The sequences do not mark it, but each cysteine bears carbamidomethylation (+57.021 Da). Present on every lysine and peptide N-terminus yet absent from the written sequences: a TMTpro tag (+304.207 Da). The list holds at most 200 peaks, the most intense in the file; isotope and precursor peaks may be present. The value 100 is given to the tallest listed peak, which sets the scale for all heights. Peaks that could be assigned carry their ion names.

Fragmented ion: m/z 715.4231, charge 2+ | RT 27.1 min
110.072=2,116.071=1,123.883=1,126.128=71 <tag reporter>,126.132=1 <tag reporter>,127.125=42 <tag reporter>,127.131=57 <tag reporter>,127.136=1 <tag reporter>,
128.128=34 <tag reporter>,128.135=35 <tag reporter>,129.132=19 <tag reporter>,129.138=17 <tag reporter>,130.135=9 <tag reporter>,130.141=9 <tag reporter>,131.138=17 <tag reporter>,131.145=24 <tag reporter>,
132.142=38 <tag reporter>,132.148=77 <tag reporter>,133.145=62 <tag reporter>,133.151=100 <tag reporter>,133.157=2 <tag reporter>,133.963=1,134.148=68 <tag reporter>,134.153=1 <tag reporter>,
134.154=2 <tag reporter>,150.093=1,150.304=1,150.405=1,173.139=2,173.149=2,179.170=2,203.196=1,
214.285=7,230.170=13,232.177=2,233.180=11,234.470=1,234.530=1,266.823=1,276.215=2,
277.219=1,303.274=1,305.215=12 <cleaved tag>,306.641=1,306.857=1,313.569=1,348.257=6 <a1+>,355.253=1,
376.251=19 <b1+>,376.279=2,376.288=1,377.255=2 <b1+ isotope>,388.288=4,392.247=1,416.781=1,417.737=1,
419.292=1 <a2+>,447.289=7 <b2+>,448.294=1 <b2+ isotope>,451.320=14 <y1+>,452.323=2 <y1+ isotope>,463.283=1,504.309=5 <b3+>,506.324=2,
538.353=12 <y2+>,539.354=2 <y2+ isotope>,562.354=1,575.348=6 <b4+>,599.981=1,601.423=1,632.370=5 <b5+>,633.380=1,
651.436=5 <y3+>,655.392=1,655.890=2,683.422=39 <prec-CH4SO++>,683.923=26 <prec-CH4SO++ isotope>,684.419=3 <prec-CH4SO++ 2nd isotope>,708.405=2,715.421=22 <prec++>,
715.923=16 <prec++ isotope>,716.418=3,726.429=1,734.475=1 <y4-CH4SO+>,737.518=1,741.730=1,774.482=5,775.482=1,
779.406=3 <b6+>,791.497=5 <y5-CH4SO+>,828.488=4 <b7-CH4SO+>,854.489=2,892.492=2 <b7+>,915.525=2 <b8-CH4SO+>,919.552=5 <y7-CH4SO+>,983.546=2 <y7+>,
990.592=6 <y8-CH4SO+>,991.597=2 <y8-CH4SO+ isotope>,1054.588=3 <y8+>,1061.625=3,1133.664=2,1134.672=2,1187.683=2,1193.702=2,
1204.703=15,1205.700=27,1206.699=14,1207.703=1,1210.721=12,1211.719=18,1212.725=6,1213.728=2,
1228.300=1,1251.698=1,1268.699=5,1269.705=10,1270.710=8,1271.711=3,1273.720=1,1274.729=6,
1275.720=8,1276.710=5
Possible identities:
  AAGAGM(ox)ISK [secure]
Mods: oxidation on M6
Chemical formula: C49[13C]14H110N12[15N]4O18S
Calculated monoisotopic mass: 1428.8256 Da
Backbone bonds with an ion: 8 of 8
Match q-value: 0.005
Protein's organism: Homo sapiens
Stretches of unproven order: none

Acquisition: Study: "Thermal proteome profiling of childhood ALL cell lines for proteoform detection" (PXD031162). Sample from Homo sapiens. The sample: material: cells; health: childhood B cell precursor acute lymphoblastic leukemia; extract: soluble protein after heat treatment; fraction: 56. Enzyme used for proteolysis: trypsin. Instrument used: Q Exactive HF. Fragmentation used: HCD.